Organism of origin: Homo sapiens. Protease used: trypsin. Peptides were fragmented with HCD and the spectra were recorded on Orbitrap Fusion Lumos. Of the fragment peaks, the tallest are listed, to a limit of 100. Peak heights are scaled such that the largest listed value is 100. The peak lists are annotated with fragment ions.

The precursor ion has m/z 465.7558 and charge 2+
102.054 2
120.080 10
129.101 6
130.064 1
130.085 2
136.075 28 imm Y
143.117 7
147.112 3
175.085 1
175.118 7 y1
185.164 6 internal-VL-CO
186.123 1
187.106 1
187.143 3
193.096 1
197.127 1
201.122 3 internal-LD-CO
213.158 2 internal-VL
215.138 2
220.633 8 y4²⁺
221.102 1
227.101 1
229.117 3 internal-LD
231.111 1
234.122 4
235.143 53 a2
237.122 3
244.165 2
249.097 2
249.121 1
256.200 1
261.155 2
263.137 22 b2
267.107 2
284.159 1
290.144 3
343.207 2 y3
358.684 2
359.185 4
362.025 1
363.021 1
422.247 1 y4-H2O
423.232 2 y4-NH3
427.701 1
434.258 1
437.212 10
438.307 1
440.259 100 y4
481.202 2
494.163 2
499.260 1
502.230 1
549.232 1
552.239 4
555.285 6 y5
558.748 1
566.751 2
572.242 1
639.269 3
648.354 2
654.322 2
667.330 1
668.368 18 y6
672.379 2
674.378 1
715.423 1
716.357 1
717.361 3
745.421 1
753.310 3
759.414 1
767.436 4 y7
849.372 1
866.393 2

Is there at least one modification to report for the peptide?
No modifications to list.

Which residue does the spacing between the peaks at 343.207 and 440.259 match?
The residue mass of proline (P) is 97.053, which matches the gap of 97.052.

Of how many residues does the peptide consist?
The peptide is 8 residues long.

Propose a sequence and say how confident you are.
YVLDPPAR
Confidence in the match: 99%

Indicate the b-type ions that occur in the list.
b2.

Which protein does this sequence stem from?
Valine--tRNA ligase (VARS1, P26640), residues 174 to 181.

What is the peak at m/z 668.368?
The peak at m/z 668.368 is y6: the last 6 residues (LDPPAR), charge 1+.